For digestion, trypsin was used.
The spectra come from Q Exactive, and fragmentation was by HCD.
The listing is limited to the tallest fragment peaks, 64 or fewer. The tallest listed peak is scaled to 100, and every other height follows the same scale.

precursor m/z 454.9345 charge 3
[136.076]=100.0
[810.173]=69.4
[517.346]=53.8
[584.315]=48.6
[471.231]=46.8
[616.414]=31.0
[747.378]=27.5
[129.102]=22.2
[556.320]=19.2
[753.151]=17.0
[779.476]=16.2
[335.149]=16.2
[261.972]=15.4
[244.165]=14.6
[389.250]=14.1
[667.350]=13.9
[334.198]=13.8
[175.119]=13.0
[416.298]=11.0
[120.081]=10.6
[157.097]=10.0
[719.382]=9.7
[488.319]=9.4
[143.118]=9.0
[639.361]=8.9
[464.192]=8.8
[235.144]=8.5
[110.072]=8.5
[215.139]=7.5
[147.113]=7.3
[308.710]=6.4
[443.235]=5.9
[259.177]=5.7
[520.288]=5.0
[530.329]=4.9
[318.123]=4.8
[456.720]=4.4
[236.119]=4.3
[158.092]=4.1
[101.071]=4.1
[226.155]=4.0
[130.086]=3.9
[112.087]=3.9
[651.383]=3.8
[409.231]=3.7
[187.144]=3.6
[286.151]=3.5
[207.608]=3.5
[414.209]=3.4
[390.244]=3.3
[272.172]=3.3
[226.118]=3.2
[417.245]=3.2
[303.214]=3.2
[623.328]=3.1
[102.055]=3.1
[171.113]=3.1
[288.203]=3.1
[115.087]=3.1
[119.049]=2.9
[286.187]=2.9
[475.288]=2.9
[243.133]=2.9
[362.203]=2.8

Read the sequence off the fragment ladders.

Converting the precursor at m/z 454.9345 (3+) to neutral mass gives 1361.782 Da.

y-ion ladder, read starting at the C-terminus, from H2O plus a proton (19.018):
y1 147.113: +128.095 = K
y2 303.214: +156.101 = R
y3 416.298: +113.084 = L/I
y4 517.346: +101.048 = T
y5 616.414: +99.068 = V
y6 779.476: +163.062 = Y
Spacing between the final y ion and MH+: 583.31 = an unresolved gap

b ladder as read from the N-terminus, with a proton (1.007) as the base:
b2 286.151: +285.144 = possibly E + R, or V + W
b3 414.209: +128.058 = Q
b4 471.231: +57.022 = G
b5 584.315: +113.084 = L/I
b6 747.378: +163.063 = Y

Putting the steps together: [285.144 Da]QGLYVTLRK. This is not a full sequence. Leu and Ile weigh the same, so both are written L.

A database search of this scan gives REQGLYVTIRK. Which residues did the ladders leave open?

RE weighs 285.144, for the gap of 285.144.
Peptide mass: 1361.778 Da (calculated).

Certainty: high, 99%
Assignments:
- imm(Q), 101.071
- imm(E), 102.055
- imm(R-NH3), 112.087
- y1-H2O, 129.102
- y1-NH3, 130.086
- imm(Y), 136.076
- int. GL-CO, 143.118
- y1, 147.113
- int. GL, 171.113
- int. TI-CO, 187.144
- b3^2, 207.608
- int. TI, 215.139
- b4^2, 236.119
- y4^2, 259.177
- b2, 286.151
- y2-NH3, 286.187
- y2, 303.214
- y5^2, 308.710
- y6^2, 390.244
- b3, 414.209
- y3, 416.298
- a4, 443.235
- b4, 471.231
- y4, 517.346
- a5, 556.320
- b5, 584.315
- y5, 616.414
- a6, 719.382
- b6, 747.378
- y6, 779.476